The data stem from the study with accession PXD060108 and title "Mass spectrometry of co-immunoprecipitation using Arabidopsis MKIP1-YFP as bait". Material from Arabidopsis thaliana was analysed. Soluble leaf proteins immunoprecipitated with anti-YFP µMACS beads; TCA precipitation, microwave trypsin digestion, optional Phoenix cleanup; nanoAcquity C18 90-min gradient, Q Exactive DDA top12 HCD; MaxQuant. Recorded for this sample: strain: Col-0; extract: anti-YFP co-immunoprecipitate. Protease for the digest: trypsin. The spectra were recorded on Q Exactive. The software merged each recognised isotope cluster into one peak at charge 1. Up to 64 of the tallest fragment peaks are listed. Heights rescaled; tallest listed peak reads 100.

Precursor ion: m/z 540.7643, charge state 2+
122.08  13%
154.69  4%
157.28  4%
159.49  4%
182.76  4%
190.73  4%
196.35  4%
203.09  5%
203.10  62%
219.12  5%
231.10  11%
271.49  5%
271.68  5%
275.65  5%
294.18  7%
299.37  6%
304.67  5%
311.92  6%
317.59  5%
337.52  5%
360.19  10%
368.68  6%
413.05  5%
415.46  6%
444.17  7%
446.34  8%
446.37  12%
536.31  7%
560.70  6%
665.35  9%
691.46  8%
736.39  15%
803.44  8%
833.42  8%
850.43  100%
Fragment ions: [(294.18, "y2 +FK"), (536.31, "y4 +EI"), (665.35, "y5 +E"), (736.39, "y6 +A"), (850.43, "y7 +N"), (231.10, "b2 +TE"), (203.10, "a2"), (444.17, "ENAE internal")]
Sequence: TENAEEIFK, 0.99
Elemental formula: C47H73N11O18; Theoretical neutral mass: 1079.5135 Da; Error: +0.5 ppm; Share of listed intensity explained: 57%; Backbone bonds with an ion: 5 of 8; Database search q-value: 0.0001; Observed mass: 1079.514 Da